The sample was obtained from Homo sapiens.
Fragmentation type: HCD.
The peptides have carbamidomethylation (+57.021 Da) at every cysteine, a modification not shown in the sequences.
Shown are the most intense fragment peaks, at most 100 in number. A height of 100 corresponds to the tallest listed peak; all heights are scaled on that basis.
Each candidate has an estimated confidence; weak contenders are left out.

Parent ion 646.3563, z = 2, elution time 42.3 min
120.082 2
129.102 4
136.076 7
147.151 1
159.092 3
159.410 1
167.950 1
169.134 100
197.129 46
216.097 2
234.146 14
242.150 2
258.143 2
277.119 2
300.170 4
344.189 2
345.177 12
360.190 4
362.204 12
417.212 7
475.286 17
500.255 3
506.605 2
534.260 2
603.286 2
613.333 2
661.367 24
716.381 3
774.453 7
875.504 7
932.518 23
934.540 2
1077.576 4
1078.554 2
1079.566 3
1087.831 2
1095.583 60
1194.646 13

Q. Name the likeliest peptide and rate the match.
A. PVYGTIWLQSK
Probability correct: 99%

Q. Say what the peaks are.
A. 129.102 (y1-H2O), 136.076 (Y immonium), 159.092 (W immonium), 169.134 (a2), 197.129 (b2), 216.097 (int. QS), 234.146 (y2), 242.150 (int. LQ), 300.170 (int. IW), 344.189 (y3-H2O), 345.177 (y3-NH3), 360.190 (b3), 362.204 (y3), 417.212 (b4), 475.286 (y4), 500.255 (b5-H2O), 613.333 (b6-H2O), 661.367 (y5), 774.453 (y6), 875.504 (y7), 932.518 (y8), 1077.576 (y9-H2O), 1078.554 (y9-NH3), 1079.566 (y9-NH3+i), 1095.583 (y9), 1194.646 (y10)

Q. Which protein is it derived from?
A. Dynein axonemal intermediate chain 2 (DNAI2, Q9GZS0), residues 265 to 275.